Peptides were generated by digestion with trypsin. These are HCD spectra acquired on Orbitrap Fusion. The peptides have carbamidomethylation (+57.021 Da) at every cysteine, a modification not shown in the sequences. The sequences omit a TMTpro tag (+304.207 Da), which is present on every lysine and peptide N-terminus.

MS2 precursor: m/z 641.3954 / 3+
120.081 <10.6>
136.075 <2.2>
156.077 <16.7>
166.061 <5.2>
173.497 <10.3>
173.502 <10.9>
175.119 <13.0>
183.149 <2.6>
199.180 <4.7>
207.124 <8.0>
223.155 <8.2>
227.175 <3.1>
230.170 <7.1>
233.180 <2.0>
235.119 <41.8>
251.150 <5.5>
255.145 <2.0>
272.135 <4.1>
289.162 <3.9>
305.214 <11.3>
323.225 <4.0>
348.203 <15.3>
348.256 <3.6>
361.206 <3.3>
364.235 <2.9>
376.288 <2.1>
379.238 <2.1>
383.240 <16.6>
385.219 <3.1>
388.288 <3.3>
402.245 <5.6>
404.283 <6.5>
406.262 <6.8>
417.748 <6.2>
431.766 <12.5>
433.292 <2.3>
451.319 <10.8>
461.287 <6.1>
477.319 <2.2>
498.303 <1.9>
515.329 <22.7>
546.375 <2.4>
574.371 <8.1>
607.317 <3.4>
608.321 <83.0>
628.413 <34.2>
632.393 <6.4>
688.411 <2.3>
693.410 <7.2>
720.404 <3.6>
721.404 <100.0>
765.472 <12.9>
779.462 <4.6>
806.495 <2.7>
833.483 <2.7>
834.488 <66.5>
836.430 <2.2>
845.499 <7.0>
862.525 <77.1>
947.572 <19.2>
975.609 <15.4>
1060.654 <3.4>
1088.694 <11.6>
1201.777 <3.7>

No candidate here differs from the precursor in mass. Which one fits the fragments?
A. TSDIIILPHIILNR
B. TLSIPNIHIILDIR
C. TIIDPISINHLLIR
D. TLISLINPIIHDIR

A

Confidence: 0.99
Fragment matches: 175.119 y(1); 289.162 y(2); 402.245 y(3); 515.329 y(4); 628.413 y(5); 765.472 y(6); 383.240 y(6)++; 862.525 y(7); 431.766 y(7)++; 975.609 y(8); 1088.694 y(9); 1201.777 y(10); 406.262 b(1); 608.321 b(3); 721.404 b(4); 834.488 b(5); 947.572 b(6); 1060.654 b(7); 272.135 y(2)-NH3; 385.219 y(3)-NH3; 498.303 y(4)-NH3; 845.499 y(7)-NH3; 693.410 a(4); 806.495 a(5); 199.180 int. II-CO; 207.124 int. PH-CO; 223.155 int. HI-CO; 227.175 int. II; 235.119 int. PH; 251.150 int. HI; 348.203 int. LPH; 364.235 int. HII; 461.287 int. ILPH; 477.319 int. HIIL; 574.371 int. PHIIL; 688.411 int. PHIILN; 305.214 intact tag